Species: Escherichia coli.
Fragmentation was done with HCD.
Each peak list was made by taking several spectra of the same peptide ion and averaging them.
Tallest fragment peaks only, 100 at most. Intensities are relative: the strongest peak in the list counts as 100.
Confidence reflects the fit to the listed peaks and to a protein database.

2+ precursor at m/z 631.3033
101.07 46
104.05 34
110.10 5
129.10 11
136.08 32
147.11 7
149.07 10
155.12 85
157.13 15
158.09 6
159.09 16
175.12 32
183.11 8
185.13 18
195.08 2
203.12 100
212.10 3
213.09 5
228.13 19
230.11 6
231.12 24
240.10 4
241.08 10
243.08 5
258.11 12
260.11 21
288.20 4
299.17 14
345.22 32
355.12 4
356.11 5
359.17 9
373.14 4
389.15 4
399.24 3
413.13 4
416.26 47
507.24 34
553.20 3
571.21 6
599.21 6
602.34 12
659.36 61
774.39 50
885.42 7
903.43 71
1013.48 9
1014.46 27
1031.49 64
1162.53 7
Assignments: 203.12 [a2], 903.43 [y8], 1031.49 [y9], 659.36 [y6], 774.39 [y7], 416.26 [y4], 101.07 [Q immonium], 507.24 [y9-H2O++], 104.05 [M immonium], 175.12 [y1], 345.22 [y3], 1014.46 [y9-NH3], 231.12 [b2], 260.11 [int MQ], 159.09 [W immonium], 258.11 [int QE], 602.34 [y5], 359.17 [b3], 1013.48 [y9-H2O], 885.42 [y8-H2O], 1162.53 [y10], 230.11 [int QE-CO], 158.09 [y1-NH3], 240.10 [int QE-H2O], 288.20 [y2], 355.12 [int QED-H2O], 389.15 [int MQE], 373.14 [int QED], 399.24 [y4-NH3]
Putative peptide: VMQEDGWAGLR
Certainty: 99%
Mods: none | Elemental formula: C54H84N16O17S | Monoisotopic mass: 1260.5921 Da | Explained intensity: 73% | Bond coverage: 10 of 10